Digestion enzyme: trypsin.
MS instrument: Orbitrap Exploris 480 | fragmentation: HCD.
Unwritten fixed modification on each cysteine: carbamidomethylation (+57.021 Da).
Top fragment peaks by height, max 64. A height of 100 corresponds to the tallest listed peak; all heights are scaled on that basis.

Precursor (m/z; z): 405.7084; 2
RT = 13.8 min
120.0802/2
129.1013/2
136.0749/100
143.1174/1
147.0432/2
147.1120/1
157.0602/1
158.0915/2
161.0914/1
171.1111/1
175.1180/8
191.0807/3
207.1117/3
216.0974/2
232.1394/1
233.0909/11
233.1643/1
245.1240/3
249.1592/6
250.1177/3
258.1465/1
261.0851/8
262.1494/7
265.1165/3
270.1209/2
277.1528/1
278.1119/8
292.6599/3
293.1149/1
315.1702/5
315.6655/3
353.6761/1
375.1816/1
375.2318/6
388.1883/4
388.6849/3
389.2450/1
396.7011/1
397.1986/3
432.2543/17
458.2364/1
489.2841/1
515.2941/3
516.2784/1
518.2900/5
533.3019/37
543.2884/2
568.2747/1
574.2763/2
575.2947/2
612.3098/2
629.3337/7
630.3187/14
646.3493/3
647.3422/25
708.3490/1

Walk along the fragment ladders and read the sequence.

Converting the precursor at m/z 405.7084 (2+) to neutral mass gives 809.402 Da.

y ladder as read from the C-terminus, with water plus a proton (19.018) as the base:
y1 175.1180: +156.1002 = R
y2 262.1494: +87.0314 = S
y3 375.2318: +113.0824 = L/I
y4 432.2543: +57.0225 = G
y5 533.3019: +101.0476 = T
y6 647.3422: +114.0403 = N
MH+ minus the last y ion: 163.07 = Y

YNTGLSR is the matched peptide, and its calculated mass is 809.403 Da. The steps do not tell L from I, so the letters chosen there are not shown by the ladders.

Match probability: 0.99
Annotation: imm. Y at 136.0749, internal-GL-CO at 143.1174, y1-NH3 at 158.0915, internal-GL at 171.1111, y1 at 175.1180, internal-NT at 216.0974, y2-NH3 at 245.1240, a2 at 250.1177, y5-H2O++ at 258.1465, b2-NH3 at 261.0851, y2 at 262.1494, b2 at 278.1119, y6-H2O++ at 315.1702, y6-NH3++ at 315.6655, y3 at 375.2318, p-H2O++ at 396.7011, y4 at 432.2543, y5-H2O at 515.2941, y5-NH3 at 516.2784, y5 at 533.3019, y6-H2O at 629.3337, y6-NH3 at 630.3187, y6 at 647.3422